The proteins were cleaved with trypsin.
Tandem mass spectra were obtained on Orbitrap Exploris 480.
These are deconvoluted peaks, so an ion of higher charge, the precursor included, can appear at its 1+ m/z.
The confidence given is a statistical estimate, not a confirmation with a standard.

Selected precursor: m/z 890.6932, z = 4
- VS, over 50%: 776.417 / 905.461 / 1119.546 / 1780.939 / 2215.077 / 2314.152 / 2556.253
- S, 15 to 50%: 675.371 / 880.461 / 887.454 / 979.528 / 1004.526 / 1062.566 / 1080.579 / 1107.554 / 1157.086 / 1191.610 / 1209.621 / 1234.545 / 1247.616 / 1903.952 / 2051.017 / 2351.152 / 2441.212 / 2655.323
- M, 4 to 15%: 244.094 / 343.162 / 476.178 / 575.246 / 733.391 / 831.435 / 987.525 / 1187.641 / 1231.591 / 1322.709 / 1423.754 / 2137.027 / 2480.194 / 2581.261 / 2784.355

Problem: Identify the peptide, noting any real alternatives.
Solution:
1. SASYKPVFVTEITDDLHFYVQDVETGTQLEK (99%)

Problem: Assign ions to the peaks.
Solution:
mz,ion
244.094,QD internal
343.162,VQD internal
675.371,y6
733.391,b7
776.417,y7
880.461,b8
887.454,y8-H2O
905.461,y8
979.528,b9
1004.526,y9
1062.566,b10-H2O
1080.579,b10
1107.554,b19²⁺
1157.086,b20²⁺
1191.610,b11-H2O
1209.621,b11
1231.591,y21-H2O²⁺
1247.616,y11
1322.709,b12
1423.754,b13
1903.952,b17
2051.017,b18
2137.027,y18
2351.152,y20
2441.212,b21
2480.194,y21
2556.253,b22
2581.261,y22
2655.323,b23
2784.355,b24